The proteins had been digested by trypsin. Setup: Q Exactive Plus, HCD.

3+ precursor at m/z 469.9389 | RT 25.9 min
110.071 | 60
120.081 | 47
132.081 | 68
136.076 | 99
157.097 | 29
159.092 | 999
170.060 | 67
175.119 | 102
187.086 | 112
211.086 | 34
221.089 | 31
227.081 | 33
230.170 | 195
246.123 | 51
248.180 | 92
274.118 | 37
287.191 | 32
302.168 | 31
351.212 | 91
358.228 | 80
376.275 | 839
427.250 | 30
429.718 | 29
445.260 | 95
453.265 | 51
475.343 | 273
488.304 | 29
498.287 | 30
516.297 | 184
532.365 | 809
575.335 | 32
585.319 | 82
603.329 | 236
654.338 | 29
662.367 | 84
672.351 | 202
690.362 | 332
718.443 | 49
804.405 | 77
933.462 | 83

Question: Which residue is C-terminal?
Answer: Lysine, i.e. K.

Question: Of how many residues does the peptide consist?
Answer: 9 amino acid residues.

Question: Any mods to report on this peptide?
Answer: Yes, the peptide bears a TMT 6/10/11-plex tag on the N-terminus and a TMT 6/10/11-plex tag on K9.

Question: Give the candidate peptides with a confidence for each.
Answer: [TMT6plex]-QSASSWGVK[TMT6plex]
Probability correct: 99%
Not ruled out: nothing close

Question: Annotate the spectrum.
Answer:
- y1, 376.275
- y2, 475.343
- y3, 532.365
- y4, 718.443
- b1, 358.228
- b2, 445.260
- b3, 516.297
- b4, 603.329
- b5, 690.362
- b7, 933.462
- y4-NH3++, 351.212
- b2-H2O, 427.250
- b3-H2O, 498.287
- b4-H2O, 585.319
- b5-H2O, 672.351
- a3, 488.304
- a4, 575.335
- a5, 662.367
- GV internal, 157.097
- SW-CO internal, 246.123
- SW internal, 274.118
- imm W, 159.092
- intact tag, 230.170

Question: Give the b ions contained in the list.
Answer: b1, b2, b3, b4, b5 and b7.

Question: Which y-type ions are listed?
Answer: y1, y2, y3 and y4.

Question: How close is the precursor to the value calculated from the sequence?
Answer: Theoretical m/z 469.9381; mass error +1.8 ppm.

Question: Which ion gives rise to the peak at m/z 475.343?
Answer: m/z 475.343 is due to y2, that is, the last 2 residues (VK), charge 1+.